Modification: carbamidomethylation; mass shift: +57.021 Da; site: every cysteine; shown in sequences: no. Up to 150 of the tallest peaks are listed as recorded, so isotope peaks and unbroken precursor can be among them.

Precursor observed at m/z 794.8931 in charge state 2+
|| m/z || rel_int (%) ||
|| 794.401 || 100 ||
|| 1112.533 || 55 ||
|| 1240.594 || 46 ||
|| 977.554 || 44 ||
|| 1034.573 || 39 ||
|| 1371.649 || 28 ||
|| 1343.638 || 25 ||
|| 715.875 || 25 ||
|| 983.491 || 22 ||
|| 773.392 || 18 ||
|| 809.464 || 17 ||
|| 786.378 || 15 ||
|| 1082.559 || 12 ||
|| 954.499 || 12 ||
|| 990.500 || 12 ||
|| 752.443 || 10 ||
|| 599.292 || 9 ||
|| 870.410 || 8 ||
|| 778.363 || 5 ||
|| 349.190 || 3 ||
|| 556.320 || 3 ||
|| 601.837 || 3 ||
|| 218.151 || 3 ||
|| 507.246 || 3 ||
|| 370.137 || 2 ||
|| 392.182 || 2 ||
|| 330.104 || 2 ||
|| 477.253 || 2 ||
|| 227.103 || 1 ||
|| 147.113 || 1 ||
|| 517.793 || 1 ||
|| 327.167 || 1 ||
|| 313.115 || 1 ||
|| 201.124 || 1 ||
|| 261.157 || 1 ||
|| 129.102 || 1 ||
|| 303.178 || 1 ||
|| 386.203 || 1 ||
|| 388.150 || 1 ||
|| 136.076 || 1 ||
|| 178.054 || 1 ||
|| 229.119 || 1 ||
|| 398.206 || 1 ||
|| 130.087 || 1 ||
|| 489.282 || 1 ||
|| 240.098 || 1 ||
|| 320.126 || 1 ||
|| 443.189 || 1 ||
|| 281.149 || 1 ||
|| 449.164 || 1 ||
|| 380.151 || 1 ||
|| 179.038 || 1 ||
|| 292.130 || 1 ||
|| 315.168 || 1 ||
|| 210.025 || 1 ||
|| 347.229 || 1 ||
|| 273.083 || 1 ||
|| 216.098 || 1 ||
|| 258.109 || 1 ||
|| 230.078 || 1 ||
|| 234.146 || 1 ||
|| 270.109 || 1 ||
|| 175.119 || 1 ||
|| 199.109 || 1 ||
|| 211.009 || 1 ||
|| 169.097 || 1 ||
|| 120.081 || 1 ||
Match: [Carbamyl]-DNGIRPSSLEQMAK - 0.90
Mass error: +2.6 ppm
Share of listed intensity explained: 47%
Backbone bonds with an ion: 11 of 13
Precursor neutral mass: 1587.772 Da
Fragment annotation: 1112.533 -> b10, 1240.594 -> b11, 1371.649 -> b12, 1343.638 -> a12, 715.875 -> y13++, 983.491 -> b9, 786.378 -> precursor-NH3++, 990.500 -> y9, 599.292 -> b5, 870.410 -> b8, 349.190 -> y3, 218.151 -> y2, 330.104 -> b3, 477.253 -> y4, 147.113 -> y1, 201.124 -> y2-NH3, 129.102 -> y1-H2O, 130.087 -> y1-NH3, 240.098 -> internal EQ-H2O, 443.189 -> b4, 273.083 -> b2, 258.109 -> internal EQ

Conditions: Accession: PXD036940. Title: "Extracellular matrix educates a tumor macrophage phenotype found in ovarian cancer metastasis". The sample was obtained from Homo sapiens. The sample: clinical group: ovarian cancer metastasis; extract: ECM enrichment, urea solubilization, trypsin digest. Protease for the digest: trypsin. Measurements were performed with Q Exactive as the instrument.